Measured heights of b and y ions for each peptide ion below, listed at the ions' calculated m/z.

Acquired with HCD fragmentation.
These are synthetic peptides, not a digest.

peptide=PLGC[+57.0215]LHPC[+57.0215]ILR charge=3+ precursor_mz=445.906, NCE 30
175.119(9) y1, 211.144(8) b2, 268.166(1) b3, 288.203(2) y2,
329.689(30) y5++, 339.673(4) b6++, 398.218(15) y6++, 401.287(6) y3,
428.196(6) b4, 454.760(3) y7++, 534.776(6) y8++, 541.280(4) b5,
561.318(12) y4, 563.286(65) y9++, 619.828(51) y10++, 658.370(100) y5,
678.339(5) b6, 795.429(19) y6, 908.513(7) y7

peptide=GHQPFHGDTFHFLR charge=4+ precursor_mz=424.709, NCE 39
175.119(67) y1, 195.088(97) b2, 286.669(40) y4++, 288.203(39) y2,
323.146(38) b3, 352.667(3) b6++, 360.203(6) y5++, 377.189(8) y9+++,
410.727(5) y6++, 420.199(3) b4, 435.271(100) y3, 438.691(10) b8++,
468.240(3) y7++, 496.751(7) y8++, 565.281(15) y9++, 567.267(6) b5,
572.330(52) y4, 704.326(3) b6, 719.399(12) y5, 820.446(10) y6,
992.495(16) y8

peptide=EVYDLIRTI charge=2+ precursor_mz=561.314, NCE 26
132.102(2) y1, 229.118(31) b2, 233.150(9) y2, 308.213(1) y5++,
389.251(47) y3, 392.182(7) b3, 445.243(1) b7++, 447.258(17) y7++,
495.766(1) b8++, 496.792(1) y8++, 502.335(59) y4, 507.209(6) b4,
615.419(43) y5, 620.293(4) b5, 730.446(63) y6, 733.377(1) b6,
889.478(5) b7, 893.509(100) y7, 990.525(2) b8, 992.578(1) y8

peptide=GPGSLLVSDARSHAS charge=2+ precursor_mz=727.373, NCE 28
106.050(1) y1, 155.081(10) b2, 177.087(1) y2, 212.103(10) b3,
299.135(16) b4, 314.146(5) y3, 401.178(8) y4, 412.219(28) b5,
465.225(1) y9++, 521.767(5) y10++, 525.303(22) b6, 557.279(6) y5,
621.826(12) y12++, 624.372(22) b7, 628.316(40) y6, 639.333(41) b13++,
650.336(6) y13++, 674.852(69) b14++, 698.863(13) y14++, 711.404(3) b8,
743.343(21) y7, 826.430(8) b9, 830.375(100) y8, 929.444(93) y9,
1042.528(72) y10, 1053.569(5) b11, 1140.601(4) b12, 1155.612(17) y11,
1242.644(3) y12, 1277.660(1) b13, 1299.665(8) y13

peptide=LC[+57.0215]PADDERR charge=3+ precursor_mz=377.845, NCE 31
166.114(2) y2++, 175.119(12) y1, 230.635(16) y3++, 274.122(7) b2,
288.148(11) y4++, 331.220(3) y2, 345.662(6) y5++, 381.180(10) y6++,
429.707(100) y7++, 460.263(4) y3, 509.722(16) y8++

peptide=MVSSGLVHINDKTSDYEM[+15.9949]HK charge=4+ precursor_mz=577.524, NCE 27
147.113(2) y1, 231.116(17) b2, 318.148(1) b3, 431.207(1) y3,
513.714(2) y8++, 545.247(3) y13+++, 634.972(6) y16+++, 663.983(8) y17+++,
692.296(2) y11++, 692.993(100) y18+++, 723.313(2) y5, 726.016(19) y19+++,
817.367(9) y13++, 866.902(5) y14++, 923.444(2) y15++, 925.372(3) y7,
951.954(2) y16++, 995.470(2) y17++, 1026.420(2) y8

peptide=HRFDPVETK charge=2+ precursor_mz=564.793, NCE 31
147.113(39) y1, 248.160(43) y2, 278.635(3) b4++, 294.167(3) b2,
327.161(7) b5++, 376.696(2) b6++, 377.203(5) y3, 441.217(18) b7++,
491.741(9) b8++, 556.263(100) b4, 573.324(40) y5, 653.315(3) b5,
752.384(19) b6, 881.426(49) b7